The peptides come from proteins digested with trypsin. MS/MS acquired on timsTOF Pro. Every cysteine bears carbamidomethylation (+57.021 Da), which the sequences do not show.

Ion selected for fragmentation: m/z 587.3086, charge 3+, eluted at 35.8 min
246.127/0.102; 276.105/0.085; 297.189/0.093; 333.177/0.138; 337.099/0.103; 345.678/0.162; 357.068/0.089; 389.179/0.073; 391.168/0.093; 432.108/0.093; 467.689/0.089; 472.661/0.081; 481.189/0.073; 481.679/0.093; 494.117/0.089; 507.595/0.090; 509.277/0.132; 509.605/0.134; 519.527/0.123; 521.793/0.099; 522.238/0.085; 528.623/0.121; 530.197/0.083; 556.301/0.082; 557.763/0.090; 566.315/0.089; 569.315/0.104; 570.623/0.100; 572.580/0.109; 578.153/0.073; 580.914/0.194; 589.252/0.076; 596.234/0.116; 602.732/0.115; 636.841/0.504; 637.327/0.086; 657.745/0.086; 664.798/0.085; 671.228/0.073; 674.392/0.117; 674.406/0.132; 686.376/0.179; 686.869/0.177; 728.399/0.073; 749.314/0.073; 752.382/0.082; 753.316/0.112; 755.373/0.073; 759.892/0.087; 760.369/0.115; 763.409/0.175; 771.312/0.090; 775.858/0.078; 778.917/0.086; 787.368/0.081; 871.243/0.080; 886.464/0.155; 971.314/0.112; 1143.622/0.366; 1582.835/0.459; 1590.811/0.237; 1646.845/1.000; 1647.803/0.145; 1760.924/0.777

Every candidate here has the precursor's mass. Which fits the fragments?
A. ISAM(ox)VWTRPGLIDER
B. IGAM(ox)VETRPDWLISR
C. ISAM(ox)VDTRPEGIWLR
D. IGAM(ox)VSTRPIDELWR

Option B: IGAM(ox)VETRPDWLISR.

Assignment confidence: confident
Ions assigned: 1646.845 (y(14)), 636.841 (y(10)++), 1582.835 (y(14)-CH4SO), 1143.622 (y(9)), 686.376 (y(11)++), 886.464 (y(7)), 674.392 (y(5)), 521.793 (y(8)++), 759.892 (y(12)++), 389.179 (b(4))